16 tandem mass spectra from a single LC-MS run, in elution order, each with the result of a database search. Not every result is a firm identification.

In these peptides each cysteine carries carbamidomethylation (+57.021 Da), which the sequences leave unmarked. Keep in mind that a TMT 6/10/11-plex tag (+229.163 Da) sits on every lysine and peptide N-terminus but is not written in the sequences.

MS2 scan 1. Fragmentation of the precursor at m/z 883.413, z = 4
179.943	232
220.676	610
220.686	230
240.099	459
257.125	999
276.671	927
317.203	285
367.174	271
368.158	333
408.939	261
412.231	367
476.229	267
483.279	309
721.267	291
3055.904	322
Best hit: SPS(ph)PPQQQQQQQQQQQQQQQQQTPGM(ox)R via the M+2 peak
Confidence: 0.35
Runners-up: SPSPPQQQQQQQQQQQQQQQQQT(ph)PGM(ox)R via the M+2 peak, 0.10; other, 0.55
Fragment assignments (best match):
476.229,y4
317.203,b1
412.231,y4-64
483.279,b3-98

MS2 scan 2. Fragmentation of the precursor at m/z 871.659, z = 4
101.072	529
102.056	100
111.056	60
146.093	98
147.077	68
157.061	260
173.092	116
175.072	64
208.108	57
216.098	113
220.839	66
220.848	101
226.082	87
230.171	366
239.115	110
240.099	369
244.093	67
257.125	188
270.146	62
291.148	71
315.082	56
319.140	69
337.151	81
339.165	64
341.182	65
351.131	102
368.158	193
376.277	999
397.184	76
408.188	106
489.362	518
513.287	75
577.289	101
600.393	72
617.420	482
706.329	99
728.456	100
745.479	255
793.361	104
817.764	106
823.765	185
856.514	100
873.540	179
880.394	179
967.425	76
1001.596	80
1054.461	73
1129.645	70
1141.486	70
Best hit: M(ox)AEESSSSSSSSS(ph)PTAATSQQQQQQQLK via the M+1 peak
Confidence: 0.40
Runners-up: M(ox)AEESSSSSSS(ph)SSPTAATSQQQQQQQLK via the M+1 peak, 0.10; M(ox)AEESSSSSS(ph)SSSPTAATSQQQQQQQLK via the M+1 peak, 0.10; M(ox)AEESSSSSSSS(ph)SPTAATSQQQQQQQLK via the M+1 peak, 0.10; other, 0.30
Fragment assignments (best match):
376.277,y1
489.362,y2
617.420,y3
745.479,y4
873.540,y5
1001.596,y6
1129.645,y7
577.289,b3
706.329,b4
793.361,b5
880.394,b6
967.425,b7
1054.461,b8
1141.486,b9
600.393,y3-17
728.456,y4-17
856.514,y5-17
513.287,b3-64
147.077,internal SS-28
157.061,internal SS-18
173.092,internal TA
175.072,internal SS
216.098,internal SQ
257.125,internal QQ
270.146,internal PTA
341.182,internal PTAA
101.072,imm Q
102.056,imm E
230.171,whole tag

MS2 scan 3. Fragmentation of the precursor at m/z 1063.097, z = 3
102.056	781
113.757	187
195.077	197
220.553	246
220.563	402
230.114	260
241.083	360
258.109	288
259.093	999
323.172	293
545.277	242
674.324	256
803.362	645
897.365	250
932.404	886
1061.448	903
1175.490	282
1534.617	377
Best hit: GEEEEEEEEDEPVPEAPS(ph)PT(ph)QERR via the M+1 peak
Confidence: 0.45
Runners-up: GEEEEEEEEDEPVPEAPS(ph)PT(ph)Q(deam)ERR, 0.15; other, 0.40
Fragment assignments (best match):
545.277,b3
674.324,b4
803.362,b5
932.404,b6
1061.448,b7
102.056,imm E

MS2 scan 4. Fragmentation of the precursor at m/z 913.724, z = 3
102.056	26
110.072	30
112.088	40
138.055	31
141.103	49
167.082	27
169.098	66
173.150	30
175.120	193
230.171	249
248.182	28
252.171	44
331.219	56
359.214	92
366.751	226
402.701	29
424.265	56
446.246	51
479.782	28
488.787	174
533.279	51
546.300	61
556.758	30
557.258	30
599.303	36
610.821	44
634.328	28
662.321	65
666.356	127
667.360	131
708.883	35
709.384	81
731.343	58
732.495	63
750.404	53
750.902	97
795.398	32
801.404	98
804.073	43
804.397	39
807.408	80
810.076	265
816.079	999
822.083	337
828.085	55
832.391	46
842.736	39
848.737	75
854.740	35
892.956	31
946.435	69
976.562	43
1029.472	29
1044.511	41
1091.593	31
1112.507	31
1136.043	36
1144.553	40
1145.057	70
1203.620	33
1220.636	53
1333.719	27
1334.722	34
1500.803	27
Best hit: ESSES(ph)TNT(ph)T(ph)IEDEDTKVR
Confidence: 0.75
Runners-up: ESSEST(ph)NT(ph)T(ph)IEDEDTKVR, 0.25
Fragment assignments (best match):
175.120,y1
732.495,y4
366.751,y4^2
424.265,y5^2
976.562,y6
488.787,y6^2
1091.593,y7
546.300,y7^2
1220.636,y8
610.821,y8^2
1333.719,y9
667.360,y9^2
359.214,b1
446.246,b2
533.279,b3
662.321,b4
479.782,y6-18^2
708.883,y10-98^2
731.343,b5-98
832.391,b6-98
946.435,b7-98
331.219,a1
634.328,a4
102.056,imm E
112.088,imm R-17
230.171,whole tag
1334.722,y9 isotope

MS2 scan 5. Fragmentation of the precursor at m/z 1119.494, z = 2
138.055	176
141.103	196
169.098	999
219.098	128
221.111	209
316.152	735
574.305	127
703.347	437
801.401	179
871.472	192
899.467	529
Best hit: EAGSEPVPEQES(ph)TEAAPAE via the M+1 peak
Confidence: 0.55
Runners-up: EAGSEPVPEQEST(ph)EAAPAE via the M+1 peak, 0.35
Fragment assignments (best match):
219.098,y2
316.152,y3
574.305,b4
703.347,b5
899.467,b7
871.472,a7
141.103,internal AP-28
169.098,internal AP

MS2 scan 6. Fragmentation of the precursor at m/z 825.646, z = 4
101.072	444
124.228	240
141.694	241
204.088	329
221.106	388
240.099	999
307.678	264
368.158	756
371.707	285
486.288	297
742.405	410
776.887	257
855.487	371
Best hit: QQQQLLIQQQQQQQQQQPQQNHM(ox)S(ph) via the M+1 peak
Confidence: 0.25
Runners-up: QQQQLLIQQQQQQQQQQPQQN(deam)HM(ox)S(ph), 0.05; other, 0.70
Fragment assignments (best match):
486.288,b2
742.405,b4
855.487,b5
101.072,imm Q

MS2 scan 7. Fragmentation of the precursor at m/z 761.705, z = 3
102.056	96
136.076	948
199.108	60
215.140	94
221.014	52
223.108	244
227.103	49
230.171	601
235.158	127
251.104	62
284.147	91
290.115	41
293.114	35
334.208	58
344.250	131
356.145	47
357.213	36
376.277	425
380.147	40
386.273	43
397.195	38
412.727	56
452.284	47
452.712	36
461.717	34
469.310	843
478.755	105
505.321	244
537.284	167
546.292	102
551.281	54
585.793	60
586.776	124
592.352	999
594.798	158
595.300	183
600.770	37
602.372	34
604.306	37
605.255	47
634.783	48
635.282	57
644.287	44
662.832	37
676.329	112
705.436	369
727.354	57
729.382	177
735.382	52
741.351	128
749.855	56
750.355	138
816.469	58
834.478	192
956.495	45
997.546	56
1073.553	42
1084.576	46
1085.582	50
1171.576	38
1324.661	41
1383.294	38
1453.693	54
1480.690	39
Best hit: RT(ph)PEEGGYSYEISEK
Confidence: 0.99
Fragment assignments:
376.277,y1
505.321,y2
592.352,y3
705.436,y4
834.478,y5
997.546,y6
1084.576,y7
386.273,b1
284.147,b2^2
397.195,b4^2
461.717,b5^2
816.469,y5-18
469.310,b2-98
235.158,b2-98^2
412.727,b5-98^2
452.712,b5-18^2
551.281,b8-98^2
594.798,b9-98^2
634.783,b9-18^2
676.329,b10-98^2
1480.690,b11-98
199.108,internal PE-28
223.108,internal YS-28
227.103,internal PE
251.104,internal YS
293.114,internal YE
356.145,internal PEE
380.147,internal SYE
102.056,imm E
136.076,imm Y
230.171,whole tag
595.300,b9-98^2 isotope
635.282,b9-18^2 isotope
1085.582,y7 isotope

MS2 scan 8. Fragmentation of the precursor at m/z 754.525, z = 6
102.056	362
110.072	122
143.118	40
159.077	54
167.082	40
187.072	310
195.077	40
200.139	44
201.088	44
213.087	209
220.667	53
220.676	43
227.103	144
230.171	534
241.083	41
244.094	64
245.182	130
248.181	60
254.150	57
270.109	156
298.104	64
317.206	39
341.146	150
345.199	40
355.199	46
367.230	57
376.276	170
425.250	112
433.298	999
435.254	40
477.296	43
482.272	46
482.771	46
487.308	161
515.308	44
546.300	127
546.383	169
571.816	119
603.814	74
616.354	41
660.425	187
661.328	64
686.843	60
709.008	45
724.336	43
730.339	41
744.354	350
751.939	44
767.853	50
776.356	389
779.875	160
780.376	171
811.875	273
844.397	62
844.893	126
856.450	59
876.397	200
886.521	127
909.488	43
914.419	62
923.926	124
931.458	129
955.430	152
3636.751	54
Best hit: DM(ox)KGGQDDDDAETGLT(ph)EGEGEGEEEKEPENLGK via the M+1 peak
Confidence: 0.85
Runners-up: other, 0.15
Fragment assignments:
376.276,y1
433.298,y2
546.383,y3
660.425,y4
886.521,y6
345.199,b1
425.250,b3^2
482.272,b5^2
546.300,b6^2
603.814,b7^2
661.328,b8^2
776.356,b10^2
811.875,b11^2
876.397,b12^2
955.430,b14^2
435.254,y6-17^2
317.206,a1
244.094,internal GEG
341.146,internal PEN
616.354,internal EEK
102.056,imm E
230.171,whole tag
482.771,b5^2 isotope

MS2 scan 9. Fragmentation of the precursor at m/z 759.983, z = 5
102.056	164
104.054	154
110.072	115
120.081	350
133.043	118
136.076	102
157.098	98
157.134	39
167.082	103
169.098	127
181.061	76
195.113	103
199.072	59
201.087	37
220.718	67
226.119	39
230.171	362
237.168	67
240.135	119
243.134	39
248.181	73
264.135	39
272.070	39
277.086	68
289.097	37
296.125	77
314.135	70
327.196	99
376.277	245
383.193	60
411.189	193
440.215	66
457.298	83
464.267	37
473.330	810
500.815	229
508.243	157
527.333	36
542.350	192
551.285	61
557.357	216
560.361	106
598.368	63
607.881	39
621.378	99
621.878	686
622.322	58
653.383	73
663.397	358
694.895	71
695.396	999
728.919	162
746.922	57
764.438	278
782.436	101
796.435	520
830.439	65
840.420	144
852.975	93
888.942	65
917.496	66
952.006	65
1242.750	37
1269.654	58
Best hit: KTPQSLEM(ox)MAIESPPPSEPAAAECQS(ph)PK via the M+1 peak
Confidence: 0.99
Fragment assignments:
376.277,y1
473.330,y2
237.168,y2^2
457.298,b4^2
500.815,b5^2
557.357,b6^2
1242.750,b7
621.878,b7^2
695.396,b8^2
796.435,b10^2
852.975,b11^2
917.496,b12^2
542.350,y3-98
622.322,y3-18
830.439,y5-98
551.285,y8-98^2
1269.654,y10-98
840.420,y14-98^2
888.942,y15-98^2
952.006,b13-18^2
169.098,internal PA
195.113,internal PP
201.087,internal AE
226.119,internal PQ
240.135,internal PAA
243.134,internal LE
277.086,internal EM(ox)
289.097,internal CQ
296.125,internal ESP-18
314.135,internal ESP
411.189,internal ESPP
440.215,internal PAAAE
508.243,internal PPPSE
102.056,imm E
104.054,imm M
133.043,imm C(cam)
230.171,whole tag

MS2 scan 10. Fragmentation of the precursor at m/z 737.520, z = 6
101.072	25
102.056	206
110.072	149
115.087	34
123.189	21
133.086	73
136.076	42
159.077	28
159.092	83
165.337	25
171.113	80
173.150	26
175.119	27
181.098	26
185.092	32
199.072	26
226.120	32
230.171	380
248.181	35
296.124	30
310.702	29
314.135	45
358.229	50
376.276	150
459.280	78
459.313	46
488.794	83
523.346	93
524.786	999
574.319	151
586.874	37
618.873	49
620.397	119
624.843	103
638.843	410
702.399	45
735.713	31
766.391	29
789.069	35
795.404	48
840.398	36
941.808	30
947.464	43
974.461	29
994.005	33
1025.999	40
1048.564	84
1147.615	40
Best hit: REFITGDVEPTDAESAWHS(ph)ENEEEDKLAGDM(ox)K via the M+1 peak
Confidence: 0.60
Runners-up: REFITGDVEPTDAES(ph)AWHSENEEEDKLAGDM(ox)K via the M+1 peak, 0.25; other, 0.15
Fragment assignments (best match):
376.276,y1
766.391,y5
618.873,y7^2
1048.564,b7
524.786,b7^2
574.319,b8^2
638.843,b9^2
795.404,b12^2
459.313,y2-64
702.399,y5-64
586.874,y7-64^2
1025.999,y14-98^2
159.077,internal TG
296.124,internal PTD-18
314.135,internal PTD
102.056,imm E
110.072,imm H
159.092,imm W
230.171,whole tag

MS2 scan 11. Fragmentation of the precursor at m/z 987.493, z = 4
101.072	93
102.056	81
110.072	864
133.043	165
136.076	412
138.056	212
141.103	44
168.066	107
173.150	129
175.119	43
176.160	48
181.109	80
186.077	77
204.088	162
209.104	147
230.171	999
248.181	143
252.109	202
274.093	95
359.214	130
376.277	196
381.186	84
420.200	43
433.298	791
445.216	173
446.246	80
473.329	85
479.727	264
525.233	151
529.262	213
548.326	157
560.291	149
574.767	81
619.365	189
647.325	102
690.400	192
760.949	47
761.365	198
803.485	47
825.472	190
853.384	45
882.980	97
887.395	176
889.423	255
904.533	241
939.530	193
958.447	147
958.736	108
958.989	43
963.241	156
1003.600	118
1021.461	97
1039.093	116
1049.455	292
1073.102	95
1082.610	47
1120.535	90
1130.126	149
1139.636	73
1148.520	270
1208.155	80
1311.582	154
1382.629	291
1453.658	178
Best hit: ESNSNQCVYAAHNSVVIDECKVT(ph)LAAN(deam)GK
Confidence: 0.90
Fragment assignments:
376.277,y1
433.298,y2
548.326,y3
619.365,y4
690.400,y5
803.485,y6
359.214,b1
446.246,b2
560.291,b3
647.325,b4
761.365,b5
889.423,b6
1049.455,b7
1148.520,b8
1311.582,b9
1382.629,b10
1453.658,b11
1073.102,y16-98^2
1130.126,y17-98^2
887.395,b14-18^2
1021.461,a7
1120.535,a8
181.109,internal AH-28
209.104,internal AH
252.109,internal HN
101.072,imm Q
102.056,imm E
110.072,imm H
133.043,imm C(cam)
136.076,imm Y
230.171,whole tag

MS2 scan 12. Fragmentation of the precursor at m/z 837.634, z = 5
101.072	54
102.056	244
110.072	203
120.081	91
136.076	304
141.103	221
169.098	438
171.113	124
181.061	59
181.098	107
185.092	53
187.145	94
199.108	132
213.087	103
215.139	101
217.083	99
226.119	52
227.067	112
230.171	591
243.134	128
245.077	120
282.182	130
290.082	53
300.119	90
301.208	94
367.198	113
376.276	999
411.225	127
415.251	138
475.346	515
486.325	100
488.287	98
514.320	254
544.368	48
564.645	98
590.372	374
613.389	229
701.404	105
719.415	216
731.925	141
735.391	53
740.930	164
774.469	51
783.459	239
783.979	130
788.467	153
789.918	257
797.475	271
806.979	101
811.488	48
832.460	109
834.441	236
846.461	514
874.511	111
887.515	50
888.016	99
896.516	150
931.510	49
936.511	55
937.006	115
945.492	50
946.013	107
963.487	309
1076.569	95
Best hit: ANVVTS(ph)PKENIPTPALESTESSNTTIEDEDVK via the M+1 peak
Confidence: 0.55
Runners-up: ANVVT(ph)SPKENIPTPALESTESSNTTIEDEDVK via the M+1 peak, 0.30; other, 0.15
Fragment assignments (best match):
376.276,y1
475.346,y2
590.372,y3
719.415,y4
834.441,y5
963.487,y6
1076.569,y7
301.208,b1
415.251,b2
514.320,b3
613.389,b4
789.918,b10^2
846.461,b11^2
701.404,y4-18
783.459,b6-98
740.930,b10-98^2
797.475,b11-98^2
896.516,b13-98^2
936.511,b13-18^2
937.006,b13-17^2
486.325,a3
141.103,internal PA-28
169.098,internal PA
171.113,internal PT-28
181.098,internal PT-18
187.145,internal TI-28
199.108,internal PT
215.139,internal TI
217.083,internal ES
227.067,internal ED-18
243.134,internal LE
245.077,internal ED
282.182,internal PAL
367.198,internal PTPA
411.225,internal PALE
811.488,internal PKENI
102.056,imm E
230.171,whole tag

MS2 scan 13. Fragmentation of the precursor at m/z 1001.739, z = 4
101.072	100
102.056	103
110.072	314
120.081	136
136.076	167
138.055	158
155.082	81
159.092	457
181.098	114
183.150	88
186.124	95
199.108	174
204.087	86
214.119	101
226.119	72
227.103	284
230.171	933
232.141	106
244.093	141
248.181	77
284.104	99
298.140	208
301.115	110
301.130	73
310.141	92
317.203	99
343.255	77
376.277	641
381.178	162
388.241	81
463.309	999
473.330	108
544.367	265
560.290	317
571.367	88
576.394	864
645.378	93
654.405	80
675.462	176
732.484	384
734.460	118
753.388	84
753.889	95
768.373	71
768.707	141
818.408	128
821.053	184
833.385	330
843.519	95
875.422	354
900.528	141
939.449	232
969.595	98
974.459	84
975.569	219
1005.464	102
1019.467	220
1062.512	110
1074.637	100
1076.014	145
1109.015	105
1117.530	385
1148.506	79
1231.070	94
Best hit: SAGDGTDWEKEDQCLT(ph)PEAWNVDQGVISK via the M+1 peak
Confidence: 0.90
Runners-up: SAGDGTDWEKEDQCLT(ph)PEAWN(deam)VDQGVISK, 0.10
Fragment assignments (best match):
376.277,y1
463.309,y2
576.394,y3
675.462,y4
732.484,y5
975.569,y7
1074.637,y8
317.203,b1
388.241,b2
560.290,b4
833.385,b7
1019.467,b8
1148.506,b9
753.388,b10^2
875.422,b12^2
939.449,b13^2
1076.014,b15^2
843.519,y6-17
1117.530,b16-98^2
186.124,internal NV-28
199.108,internal PE-28
214.119,internal NV
227.103,internal PE
244.093,internal DQ
298.140,internal PEA
301.115,internal DQG
301.130,internal WN
101.072,imm Q
102.056,imm E
159.092,imm W
230.171,whole tag
753.889,b10^2 isotope

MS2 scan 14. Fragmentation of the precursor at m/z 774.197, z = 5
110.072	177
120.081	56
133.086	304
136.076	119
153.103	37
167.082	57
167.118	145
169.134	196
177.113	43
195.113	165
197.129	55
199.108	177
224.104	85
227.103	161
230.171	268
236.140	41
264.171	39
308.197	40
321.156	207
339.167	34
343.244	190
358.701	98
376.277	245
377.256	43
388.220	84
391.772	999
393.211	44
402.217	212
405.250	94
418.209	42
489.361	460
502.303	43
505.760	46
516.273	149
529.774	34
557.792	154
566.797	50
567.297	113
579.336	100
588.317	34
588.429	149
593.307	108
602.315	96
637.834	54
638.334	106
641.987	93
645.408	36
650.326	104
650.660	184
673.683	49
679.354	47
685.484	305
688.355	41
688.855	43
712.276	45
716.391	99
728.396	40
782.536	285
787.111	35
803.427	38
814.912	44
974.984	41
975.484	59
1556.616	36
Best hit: YSVHSIDTAATSTT(ph)PPGS(ph)PPPPPPLPEPPVLK via the M+1 peak
Confidence: 0.35
Runners-up: YSVHSIDTAAT(ph)STTPPGS(ph)PPPPPPLPEPPVLK via the M+1 peak, 0.10; YSVHSIDTAAT(ph)STT(ph)PPGSPPPPPPLPEPPVLK via the M+1 peak, 0.10; YSVHSIDTAATS(ph)TTPPGS(ph)PPPPPPLPEPPVLK via the M+1 peak, 0.10; other, 0.35
Fragment assignments (best match):
376.277,y1
489.361,y2
588.429,y3
685.484,y4
343.244,y4^2
782.536,y5
391.772,y5^2
579.336,b3
716.391,b4
358.701,b4^2
803.427,b5
402.217,b5^2
516.273,b7^2
566.797,b8^2
602.315,b9^2
637.834,b10^2
688.355,b11^2
393.211,b5-18^2
557.792,b8-18^2
593.307,b9-18^2
679.354,b11-18^2
167.118,internal PP-28
169.134,internal PV-28
195.113,internal PP
197.129,internal PV
199.108,internal PE-28
227.103,internal PE
308.197,internal PPL
405.250,internal PPPL
502.303,internal PPPPL
110.072,imm H
136.076,imm Y
230.171,whole tag
567.297,b8^2 isotope
638.334,b10^2 isotope
688.855,b11^2 isotope

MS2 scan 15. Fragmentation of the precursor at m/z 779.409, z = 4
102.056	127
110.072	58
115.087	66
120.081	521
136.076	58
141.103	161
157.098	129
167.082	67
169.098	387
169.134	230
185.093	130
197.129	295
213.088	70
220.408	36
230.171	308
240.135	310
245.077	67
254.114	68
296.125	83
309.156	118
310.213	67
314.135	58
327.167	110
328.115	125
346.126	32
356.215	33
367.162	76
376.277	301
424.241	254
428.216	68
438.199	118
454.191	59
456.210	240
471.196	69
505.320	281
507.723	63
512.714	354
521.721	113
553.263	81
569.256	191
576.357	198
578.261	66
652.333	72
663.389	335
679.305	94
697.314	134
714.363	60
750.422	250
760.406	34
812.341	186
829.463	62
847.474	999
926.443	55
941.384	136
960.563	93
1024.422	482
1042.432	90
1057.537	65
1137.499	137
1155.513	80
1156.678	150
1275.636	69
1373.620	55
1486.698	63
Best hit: AT(ph)VDM(ox)LQAEGGRIAQSAELADREK via the M+1 peak
Confidence: 0.40
Runners-up: other, 0.60
Fragment assignments:
376.277,y1
505.320,y2
847.474,y5
424.241,y5^2
960.563,y6
1155.513,b8
829.463,y5-18
1057.537,b8-98
1137.499,b8-18
102.056,imm E
230.171,whole tag

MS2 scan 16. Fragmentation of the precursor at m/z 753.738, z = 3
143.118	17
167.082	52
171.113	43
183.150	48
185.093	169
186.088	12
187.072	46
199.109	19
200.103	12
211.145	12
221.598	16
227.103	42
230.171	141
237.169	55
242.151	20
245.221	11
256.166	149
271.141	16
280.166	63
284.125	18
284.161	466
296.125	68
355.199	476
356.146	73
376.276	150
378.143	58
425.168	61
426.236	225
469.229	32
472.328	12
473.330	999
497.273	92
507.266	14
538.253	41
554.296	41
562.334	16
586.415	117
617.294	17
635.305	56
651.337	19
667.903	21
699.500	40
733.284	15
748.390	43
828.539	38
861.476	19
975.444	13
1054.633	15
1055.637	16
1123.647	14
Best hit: DEEERT(ph)VYVELLPK via the M+1 peak
Confidence: 0.40
Runners-up: DEEERTVY(ph)VELLPK via the M+1 peak, 0.30; other, 0.30
Fragment assignments (best match):
376.276,y1
473.330,y2
237.169,y2^2
586.415,y3
699.500,y4
828.539,y5
230.171,whole tag

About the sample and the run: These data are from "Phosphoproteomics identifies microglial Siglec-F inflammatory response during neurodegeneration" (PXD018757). The specimen is from Mus musculus. Urea lysis, trypsin digestion, TMT 6/10-plex labelling, pTyr IP plus IMAC, pSer/pThr motif IP, high-pH fractionation, Fe-NTA; nanoLC-MS/MS on Q Exactive Plus/HF-X Orbitrap, HCD. Sample conditions: method: TMT labelled, phosphopeptide enrichment, LC-MS/MS. Digestion: trypsin. The data were collected using HCD fragmentation.